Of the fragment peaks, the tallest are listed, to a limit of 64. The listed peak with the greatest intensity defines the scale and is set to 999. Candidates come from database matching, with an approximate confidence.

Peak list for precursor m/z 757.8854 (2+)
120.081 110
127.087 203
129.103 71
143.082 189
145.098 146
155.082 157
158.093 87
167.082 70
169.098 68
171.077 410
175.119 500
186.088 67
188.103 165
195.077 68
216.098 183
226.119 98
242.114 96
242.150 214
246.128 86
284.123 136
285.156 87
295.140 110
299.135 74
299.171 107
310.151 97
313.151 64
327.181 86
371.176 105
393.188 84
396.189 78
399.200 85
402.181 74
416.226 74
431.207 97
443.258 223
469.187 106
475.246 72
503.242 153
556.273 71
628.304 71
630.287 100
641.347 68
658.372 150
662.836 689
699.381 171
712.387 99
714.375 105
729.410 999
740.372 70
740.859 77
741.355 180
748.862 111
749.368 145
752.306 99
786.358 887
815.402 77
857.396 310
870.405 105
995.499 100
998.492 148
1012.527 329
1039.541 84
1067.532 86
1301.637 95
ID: [Carbamidomethyl]-RSAMPADAPLC[Carbamidomethyl]LR
Confidence: 85%
Mods: carbamidomethylation on the N-terminus and carbamidomethylation on C11
Formula: C62H107N21O19S2
Mass error: +4.5 ppm
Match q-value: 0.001
Source protein: Fibromodulin (FMOD, Q06828)
Protein positions: 357-369
Taxon: Homo sapiens
Neutral mass: 1513.756 Da
Residues the ladder does not order: S2-M4, P5-D7, P9-L10, C11-L12
Peak annotations: 158.093 [y(1)-NH3], 175.119 [y(1)], 284.123 [int. PAD], 371.176 [int. PLC[Carbamidomethyl]], 431.207 [y(3)-NH3], 475.246 [a(4)], 503.242 [b(4)], 641.347 [y(5)-NH3], 658.372 [y(5)], 712.387 [y(6)-NH3], 729.410 [y(6)], 749.368 [parent-NH3++], 786.358 [b(7)], 857.396 [b(8)], 995.499 [y(9)-NH3], 1012.527 [y(9)], 1039.541 [a(10)], 1067.532 [b(10)], 1301.637 [y(12)]

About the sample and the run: Species of origin: Homo sapiens. The digestion used trypsin. MS instrument: Orbitrap Fusion Lumos | fragmentation: HCD.